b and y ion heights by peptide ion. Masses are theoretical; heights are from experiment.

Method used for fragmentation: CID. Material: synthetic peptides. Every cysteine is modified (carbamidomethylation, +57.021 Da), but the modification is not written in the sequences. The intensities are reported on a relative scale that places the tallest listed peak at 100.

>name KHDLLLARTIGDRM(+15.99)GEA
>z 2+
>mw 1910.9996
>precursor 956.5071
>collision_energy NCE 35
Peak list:
266.161;0.4 b2
381.188;2.8 b3
423.154;0.8 y4
432.698;0.2 y8++
474.293;0.6 b8++
483.221;0.3 y9++
494.272;1.4 b4
561.272;3.3 y10++
579.255;34.5 y5
581.359;1.6 b10++
607.356;1.5 b5
653.333;1.4 y12++
667.383;1.8 b12++
694.282;2.4 y6
709.875;1.7 y13++
720.440;4.1 b6
745.434;13.6 b13++
751.304;2.9 y7
766.417;53.4 y14++
818.951;3.3 b14++
823.930;10.9 y15++
847.462;3.8 b15++
864.388;2.2 y8
892.460;10.7 y16++
911.983;31.4 b16++
947.578;42.9 b8
965.436;4.6 y9
1048.626;2.3 b9
1121.537;0.8 y10
1161.710;4.1 b10
1192.574;0.6 y11
1218.732;2.5 b11
1305.658;1.4 y12
1333.759;100.0 b12
1418.742;0.4 y13
1489.860;0.9 b13
1531.826;0.6 y14
1646.853;0.9 y15

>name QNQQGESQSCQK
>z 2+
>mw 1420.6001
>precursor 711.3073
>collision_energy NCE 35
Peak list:
243.109;12.1 b2
275.171;4.7 y2
371.167;13.5 b3
435.202;8.1 y3
499.226;3.9 b4
522.234;51.5 y4
590.257;9.0 y10++
685.290;43.6 b6
737.325;100.0 y6
866.367;10.8 y7
900.381;6.2 b8
923.389;92.8 y8
987.413;6.9 b9
1051.447;19.3 y9
1179.506;10.5 y10
1293.549;5.2 y11

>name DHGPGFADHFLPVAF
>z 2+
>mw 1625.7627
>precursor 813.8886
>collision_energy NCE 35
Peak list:
253.093;3.0 b2
310.115;1.0 b3
399.164;0.5 b8++
433.245;21.4 y4
464.189;2.3 b5
473.245;0.7 y8++
508.764;0.7 y9++
541.228;2.3 b10++
546.329;3.8 y5
582.298;0.7 y10++
597.770;6.9 b11++
611.257;2.6 b6
646.296;9.6 b12++
682.294;11.0 b7
693.397;2.7 y6
695.831;51.0 b13++
731.349;100.0 b14++
756.375;12.9 y14++
797.321;14.1 b8
830.456;2.7 y7
934.380;1.0 b9
945.483;2.0 y8
1016.520;2.4 y9
1081.449;7.2 b10
1163.588;0.9 y10
1194.533;47.0 b11
1317.663;3.2 y12
1374.684;5.5 y13
1390.654;1.6 b13

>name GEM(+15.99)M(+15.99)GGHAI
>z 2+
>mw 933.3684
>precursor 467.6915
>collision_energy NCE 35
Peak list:
132.102;0.1 y1
187.071;6.6 b2
199.113;0.5 y4++
203.139;6.2 y2
301.142;1.0 y6++
334.107;9.1 b3
340.198;5.5 y3
366.626;6.9 b7++
374.659;100.0 y7++
397.219;6.3 y4
402.144;31.7 b8++
439.181;5.4 y8++
454.241;19.9 y5
481.142;5.0 b4
538.164;3.1 b5
595.185;2.8 b6
601.276;21.8 y6
732.244;10.9 b7
748.312;21.9 y7
803.281;11.1 b8

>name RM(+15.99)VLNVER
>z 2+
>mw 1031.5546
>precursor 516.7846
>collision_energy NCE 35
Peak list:
175.119;61.3 y1
258.652;1.8 b4++
259.140;1.0 y4++
304.144;3.8 b2
304.162;3.8 y2
315.673;1.9 b5++
315.682;1.9 y5++
365.207;1.7 b6++
365.216;1.7 y6++
403.212;7.0 b3
403.230;7.0 y3
429.729;12.4 b7++
438.734;4.6 y7++
516.296;0.1 b4
630.339;20.6 b5
630.357;20.6 y5
729.408;30.4 b6
729.425;30.4 y6
858.450;100.0 b7
876.461;19.5 y7

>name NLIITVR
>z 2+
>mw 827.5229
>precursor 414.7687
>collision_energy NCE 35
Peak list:
175.119;0.8 y1
228.134;36.7 b2
274.187;1.4 y2
301.205;1.0 y5++
341.218;53.5 b3
357.747;1.9 y6++
375.235;11.4 y3
454.302;6.3 b4
488.319;85.3 y4
555.350;0.9 b5
601.403;100.0 y5
654.419;0.2 b6
714.487;0.2 y6

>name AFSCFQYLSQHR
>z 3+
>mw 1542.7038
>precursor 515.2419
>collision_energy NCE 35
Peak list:
156.593;0.1 y2++
175.119;0.5 y1
219.113;6.3 b2
264.138;0.5 y4++
306.145;0.8 b3
312.178;0.5 y2
320.680;0.8 y5++
402.212;0.7 y6++
440.236;0.9 y3
466.175;0.6 b4
466.241;0.6 y7++
527.268;2.5 y4
539.775;3.7 y8++
613.244;0.4 b5
619.790;7.0 y9++
640.353;1.5 y5
663.306;100.0 y10++
685.303;0.3 b11++
736.841;3.0 y11++
741.302;0.6 b6
803.416;0.3 y6
904.366;0.3 b7
931.474;0.2 y7
1017.450;0.1 b8
1078.543;0.1 y8

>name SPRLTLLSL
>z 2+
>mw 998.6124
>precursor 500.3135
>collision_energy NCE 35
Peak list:
185.092;0.3 b2
219.134;49.7 y2
278.166;0.1 b5++
332.218;9.4 y3
334.708;0.3 b6++
341.193;1.9 b3
391.250;9.5 b7++
408.271;0.2 y7++
434.766;65.7 b8++
445.302;4.5 y4
454.277;2.5 b4
456.797;0.4 y8++
546.350;1.3 y5
555.325;7.2 b5
659.434;1.5 y6
668.409;20.2 b6
781.493;100.0 b7
815.535;0.4 y7
868.525;18.9 b8

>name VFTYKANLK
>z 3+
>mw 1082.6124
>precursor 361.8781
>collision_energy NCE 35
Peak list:
147.113;0.6 y1
223.142;0.3 y4++
247.144;16.6 b2
260.197;0.2 y2
287.190;0.5 y5++
320.179;1.1 b5++
348.192;1.4 b3
355.697;2.1 b6++
368.721;3.0 y6++
374.240;0.5 y3
412.719;0.3 b7++
419.245;100.0 y7++
445.277;1.9 y4
492.779;25.3 y8++
511.255;0.2 b4
573.372;1.6 y5
710.387;0.2 b6
736.435;0.1 y6
824.430;0.1 b7
837.483;0.1 y7

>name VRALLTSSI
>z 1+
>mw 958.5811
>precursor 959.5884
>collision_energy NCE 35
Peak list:
306.166;2.7 y3
327.214;11.0 b3
407.214;6.5 y4
440.298;18.3 b4
520.298;25.3 y5
553.382;24.6 b5
633.382;3.4 y6
654.430;22.2 b6
704.419;3.5 y7
741.462;28.1 b7
828.494;100.0 b8
860.520;7.6 y8

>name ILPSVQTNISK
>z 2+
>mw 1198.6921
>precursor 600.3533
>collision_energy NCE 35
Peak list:
227.175;3.1 b2
234.145;0.4 y2
324.228;0.1 b3
345.693;0.1 y6++
347.229;0.2 y3
395.227;0.1 y7++
411.260;0.2 b4
461.272;0.7 y4
487.269;100.0 y9++
510.329;0.7 b5
543.811;0.9 y10++
562.320;0.7 y5
638.387;0.4 b6
690.378;2.1 y6
739.435;1.5 b7
789.446;0.7 y7
853.478;0.1 b8
876.479;0.6 y8
966.562;0.9 b9
973.531;17.4 y9
1053.594;0.4 b10
1086.615;0.1 y10

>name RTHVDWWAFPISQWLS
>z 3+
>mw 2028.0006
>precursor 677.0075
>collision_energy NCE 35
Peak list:
198.111;0.3 b3++
219.134;2.9 y2
258.156;1.4 b2
305.159;0.3 b5++
395.215;1.4 b3
398.198;4.2 b6++
405.213;7.9 y3
491.238;15.0 b7++
494.283;5.0 b4
526.757;37.9 b8++
533.272;4.6 y4
600.291;100.0 b9++
609.310;7.6 b5
620.304;32.1 y5
648.817;38.0 b10++
705.359;15.3 b11++
733.388;2.4 y6
748.875;7.8 b12++
795.390;3.8 b6
812.905;42.7 b13++
830.441;36.1 y7
886.433;5.2 y14++
905.944;92.9 b14++
962.486;21.7 b15++
977.509;18.2 y8
981.469;0.8 b7
1048.546;3.0 y9
1052.506;3.7 b8
1199.574;1.7 b9
1234.625;0.8 y10
1296.627;0.1 b10